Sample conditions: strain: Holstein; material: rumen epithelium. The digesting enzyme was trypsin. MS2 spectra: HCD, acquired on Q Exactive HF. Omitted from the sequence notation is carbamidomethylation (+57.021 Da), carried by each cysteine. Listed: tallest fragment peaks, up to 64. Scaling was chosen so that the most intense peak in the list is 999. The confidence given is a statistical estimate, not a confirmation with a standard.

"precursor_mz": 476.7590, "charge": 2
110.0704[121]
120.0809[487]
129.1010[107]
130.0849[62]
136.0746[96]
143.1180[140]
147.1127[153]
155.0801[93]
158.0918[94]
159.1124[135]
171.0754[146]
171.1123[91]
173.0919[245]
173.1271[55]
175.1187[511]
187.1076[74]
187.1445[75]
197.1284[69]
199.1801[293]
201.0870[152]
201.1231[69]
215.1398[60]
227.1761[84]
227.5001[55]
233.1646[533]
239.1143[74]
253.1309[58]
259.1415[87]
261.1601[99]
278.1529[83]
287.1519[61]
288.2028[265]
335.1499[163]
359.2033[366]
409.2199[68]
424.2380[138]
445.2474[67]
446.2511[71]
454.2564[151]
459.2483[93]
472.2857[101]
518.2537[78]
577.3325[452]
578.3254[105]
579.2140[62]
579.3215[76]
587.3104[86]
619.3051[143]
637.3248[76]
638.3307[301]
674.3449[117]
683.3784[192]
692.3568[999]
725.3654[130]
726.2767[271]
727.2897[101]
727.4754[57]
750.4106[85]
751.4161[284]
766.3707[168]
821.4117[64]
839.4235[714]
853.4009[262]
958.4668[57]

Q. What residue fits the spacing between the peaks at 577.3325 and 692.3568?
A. The gap amounts to 115.0243; the matching residue is aspartate (D) at residue mass 115.0269.

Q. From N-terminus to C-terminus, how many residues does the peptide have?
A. 8 amino acid residues.

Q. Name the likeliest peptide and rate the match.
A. IFDTSLTR
Match probability: 0.98
Could also be: n/a

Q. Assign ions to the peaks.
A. y1 +R = 175.12, y5 = 577.33, y6 +D = 692.36, y7 +F = 839.42, b2 +IF = 261.16, y1-NH3 = 158.09, y2-NH3 = 259.14, y6-H2O = 674.34, y7-H2O = 821.41, a2 = 233.16, imm F = 120.08
Probably co-isolated: VSFTDDIR/2 at m/z 476.74, with b2 = 187.11, y2 = 288.20, y4 = 518.25, y5 = 619.31, y6 = 766.37, y7 = 853.40